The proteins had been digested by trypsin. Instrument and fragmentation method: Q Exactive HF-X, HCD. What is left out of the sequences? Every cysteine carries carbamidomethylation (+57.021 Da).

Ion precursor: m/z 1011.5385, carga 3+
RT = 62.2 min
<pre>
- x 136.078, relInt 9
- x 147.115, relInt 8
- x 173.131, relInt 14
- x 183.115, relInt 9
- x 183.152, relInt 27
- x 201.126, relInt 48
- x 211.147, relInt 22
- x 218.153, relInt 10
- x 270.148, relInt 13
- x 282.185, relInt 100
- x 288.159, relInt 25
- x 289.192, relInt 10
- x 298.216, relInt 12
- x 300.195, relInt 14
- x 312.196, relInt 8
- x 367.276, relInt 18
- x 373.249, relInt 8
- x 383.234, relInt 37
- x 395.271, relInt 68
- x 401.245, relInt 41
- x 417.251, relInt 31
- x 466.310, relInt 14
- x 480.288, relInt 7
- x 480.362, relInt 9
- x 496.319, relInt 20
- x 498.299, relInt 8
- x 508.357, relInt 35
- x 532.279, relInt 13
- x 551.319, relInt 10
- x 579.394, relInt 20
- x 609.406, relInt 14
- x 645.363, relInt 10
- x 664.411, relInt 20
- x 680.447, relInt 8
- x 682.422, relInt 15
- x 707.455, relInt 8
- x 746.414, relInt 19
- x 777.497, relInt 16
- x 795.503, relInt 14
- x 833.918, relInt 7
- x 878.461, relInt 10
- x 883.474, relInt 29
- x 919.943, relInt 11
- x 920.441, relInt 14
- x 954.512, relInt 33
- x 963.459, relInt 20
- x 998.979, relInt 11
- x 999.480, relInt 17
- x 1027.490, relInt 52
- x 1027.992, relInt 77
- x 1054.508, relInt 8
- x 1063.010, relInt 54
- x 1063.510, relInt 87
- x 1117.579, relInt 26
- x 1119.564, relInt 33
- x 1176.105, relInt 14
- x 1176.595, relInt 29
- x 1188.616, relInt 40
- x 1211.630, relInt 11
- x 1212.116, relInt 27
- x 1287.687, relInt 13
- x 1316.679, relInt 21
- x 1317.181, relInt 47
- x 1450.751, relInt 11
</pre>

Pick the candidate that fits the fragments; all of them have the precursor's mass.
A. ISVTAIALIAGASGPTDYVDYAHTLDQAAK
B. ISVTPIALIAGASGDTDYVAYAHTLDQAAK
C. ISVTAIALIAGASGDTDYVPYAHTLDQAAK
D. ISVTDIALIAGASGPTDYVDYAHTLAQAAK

Option B, ISVTPIALIAGASGDTDYVAYAHTLDQAAK.

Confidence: very high, 99%
Identified fragments:
mz,ion
136.078,Y immonium
147.115,y(1)
173.131,a(2)
183.115,b(2)-H2O
183.152,int PI-CO
201.126,b(2)
211.147,int PI
218.153,y(2)
270.148,int SVT-H2O
282.185,b(3)-H2O
288.159,int SVT
289.192,y(3)
298.216,int IAL
300.195,b(3)
312.196,int TPI
373.249,a(4)
383.234,b(4)-H2O
395.271,int PIAL
401.245,b(4)
417.251,y(4)
480.288,b(5)-H2O
498.299,b(5)
508.357,int PIALI
532.279,y(5)
579.394,int PIALIA
645.363,y(6)
664.411,b(7)-H2O
682.422,b(7)
746.414,y(7)
777.497,b(8)-H2O
795.503,b(8)
833.918,y(15)++
883.474,y(8)
919.943,y(17)++
920.441,y(17)++ M+1
954.512,y(9)
963.459,y(18)++
998.979,y(19)++
999.480,y(19)++ M+1
1027.490,y(20)++
1027.992,y(20)++ M+1
1063.010,y(21)++
1063.510,y(21)++ M+1
1117.579,y(10)
1176.105,y(23)++
1188.616,y(11)
1287.687,y(12)
1316.679,y(26)++
1317.181,y(26)++ M+1
1450.751,y(13)